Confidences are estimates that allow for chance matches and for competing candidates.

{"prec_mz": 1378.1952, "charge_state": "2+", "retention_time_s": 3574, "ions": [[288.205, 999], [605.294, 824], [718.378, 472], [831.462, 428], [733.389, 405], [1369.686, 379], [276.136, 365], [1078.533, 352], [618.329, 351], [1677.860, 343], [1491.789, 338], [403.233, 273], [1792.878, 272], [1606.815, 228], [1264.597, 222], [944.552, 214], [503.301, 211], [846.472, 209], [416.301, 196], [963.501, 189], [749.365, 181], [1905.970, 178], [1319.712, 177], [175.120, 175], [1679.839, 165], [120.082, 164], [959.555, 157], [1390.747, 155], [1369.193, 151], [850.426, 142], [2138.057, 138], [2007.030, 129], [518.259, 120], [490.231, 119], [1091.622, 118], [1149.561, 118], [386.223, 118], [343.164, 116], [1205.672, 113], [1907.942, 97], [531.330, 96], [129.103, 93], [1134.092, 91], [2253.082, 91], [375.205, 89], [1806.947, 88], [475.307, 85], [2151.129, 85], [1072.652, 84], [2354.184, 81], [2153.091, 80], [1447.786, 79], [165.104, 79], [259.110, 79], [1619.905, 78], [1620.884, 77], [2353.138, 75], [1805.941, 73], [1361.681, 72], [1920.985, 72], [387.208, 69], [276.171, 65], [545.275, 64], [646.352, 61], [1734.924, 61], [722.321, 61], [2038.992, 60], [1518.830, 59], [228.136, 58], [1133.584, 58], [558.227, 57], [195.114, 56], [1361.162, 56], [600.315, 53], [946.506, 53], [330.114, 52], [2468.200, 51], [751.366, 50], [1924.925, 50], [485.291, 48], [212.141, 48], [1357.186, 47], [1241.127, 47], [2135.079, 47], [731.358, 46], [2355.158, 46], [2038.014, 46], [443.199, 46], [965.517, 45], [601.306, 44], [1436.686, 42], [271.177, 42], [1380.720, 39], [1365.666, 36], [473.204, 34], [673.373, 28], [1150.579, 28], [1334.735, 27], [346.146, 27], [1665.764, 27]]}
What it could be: {"KFQVDMTLDADTANNFLLISDDLR": "70%", "KFQVDMTLDAN[Deamidated]TANNFLLISDDLR": "20%"}
More than one peptide fits the precursor and some of the fragments.
Precursor neutral mass: 2754.376 Da
Peak identities (first sequence): 175.12 -> y1 +R, 288.21 -> y2 +L, 403.23 -> y3 +D, 518.26 -> y4 +D, 605.29 -> y5 +S, 718.38 -> y6 +I, 831.46 -> y7 +L, 944.55 -> y8 +L, 1091.62 -> y9 +F, 1205.67 -> y10 +N, 1319.71 -> y11 +N, 1390.75 -> y12 +A, 1491.79 -> y13 +T, 1606.82 -> y14 +D, 1677.86 -> y15 +A, 1792.88 -> y16 +D, 1905.97 -> y17 +L, 2007.03 -> y18 +T, 2138.06 -> y19 +M, 2253.08 -> y20 +D, 276.17 -> b2 +KF, 503.30 -> b4 +QV, 618.33 -> b5 +D, 749.37 -> b6 +M, 850.43 -> b7 +T, 963.50 -> b8 +L, 1078.53 -> b9 +D, 1149.56 -> b10 +A, 1264.60 -> b11 +D, 1365.67 -> b12 +T, 1436.69 -> b13 +A, 1924.93 -> b17, 2038.01 -> b18 +L, 2353.14 -> b21 +ISD, 2468.20 -> b22 +D, 271.18 -> y2-NH3, 386.22 -> b3-H2O, 387.21 -> b3-NH3, 485.29 -> b4-H2O, 600.32 -> b5-H2O, 601.31 -> b5-NH3, 731.36 -> b6-H2O, 475.31 -> a4, 1369.19 -> p-H2O++, 1369.69 -> p-NH3++, 228.14 -> internal QV, 276.14 -> internal FQ, 343.16 -> internal QVD, 346.15 -> internal VDM, 375.21 -> internal FQV, 490.23 -> internal FQVD, 120.08 -> immonium F

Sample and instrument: The sample originates from Homo sapiens. The digest was prepared with trypsin. MS2 fragmentation method: HCD.